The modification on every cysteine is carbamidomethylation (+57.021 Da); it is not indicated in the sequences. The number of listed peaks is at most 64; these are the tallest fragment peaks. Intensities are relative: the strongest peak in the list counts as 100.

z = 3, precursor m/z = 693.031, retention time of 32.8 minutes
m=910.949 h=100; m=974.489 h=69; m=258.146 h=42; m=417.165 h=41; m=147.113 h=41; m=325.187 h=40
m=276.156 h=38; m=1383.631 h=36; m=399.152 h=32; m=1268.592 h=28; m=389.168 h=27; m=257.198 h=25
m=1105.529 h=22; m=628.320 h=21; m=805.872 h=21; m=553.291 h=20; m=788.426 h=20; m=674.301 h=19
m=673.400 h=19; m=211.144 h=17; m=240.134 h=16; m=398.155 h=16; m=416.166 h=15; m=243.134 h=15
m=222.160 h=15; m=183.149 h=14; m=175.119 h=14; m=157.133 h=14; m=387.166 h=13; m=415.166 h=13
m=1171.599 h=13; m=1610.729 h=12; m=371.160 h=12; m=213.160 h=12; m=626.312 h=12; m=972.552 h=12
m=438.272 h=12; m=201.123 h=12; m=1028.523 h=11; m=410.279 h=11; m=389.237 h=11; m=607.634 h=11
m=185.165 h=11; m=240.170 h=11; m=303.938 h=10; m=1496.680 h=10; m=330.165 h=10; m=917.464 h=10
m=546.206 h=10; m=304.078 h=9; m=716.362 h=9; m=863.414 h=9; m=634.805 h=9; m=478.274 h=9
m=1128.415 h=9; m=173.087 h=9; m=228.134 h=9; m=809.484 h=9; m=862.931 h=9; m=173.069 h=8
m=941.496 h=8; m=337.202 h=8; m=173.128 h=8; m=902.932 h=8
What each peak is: 147.113 y1; 276.156 y2; 673.400 y5; 337.202 y5(2+); 788.426 y6; 917.464 y7; 974.489 y8; 1105.529 y9; 1268.592 y10; 634.805 y10(2+); 1383.631 y11; 1496.680 y12; 1610.729 y13; 805.872 y13(2+); 910.949 y15(2+); 607.634 y15(3+); 257.198 b2; 809.484 b7; 972.552 b8; 258.146 y2-H2O; 240.170 b2-NH3; 478.274 b8-NH3(2+); 183.149 internal PL-CO; 211.144 internal PL; 228.134 internal LN; 325.187 internal PLN; 438.272 internal PLNI; 716.362 internal PLNIDY
Peptide matches: {"KKPLNIDYMGEDQLREK": "firm, 99%"}
Modified residues: none
Monoisotopic mass: 2076.0674 Da
Explained intensity: 57%
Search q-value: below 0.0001
Protein: Troponin T, slow skeletal muscle (Tnnt1, O88346)
Position in protein: 190-206
Taxon: Mus musculus

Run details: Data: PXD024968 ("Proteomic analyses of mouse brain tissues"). Organism of origin: Mus musculus. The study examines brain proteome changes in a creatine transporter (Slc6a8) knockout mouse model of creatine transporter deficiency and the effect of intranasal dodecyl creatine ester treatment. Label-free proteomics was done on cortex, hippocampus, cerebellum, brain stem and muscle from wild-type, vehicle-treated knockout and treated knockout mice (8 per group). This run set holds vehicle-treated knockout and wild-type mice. The proteins were cleaved with trypsin. Instrument = Q Exactive HF; fragmentation = HCD.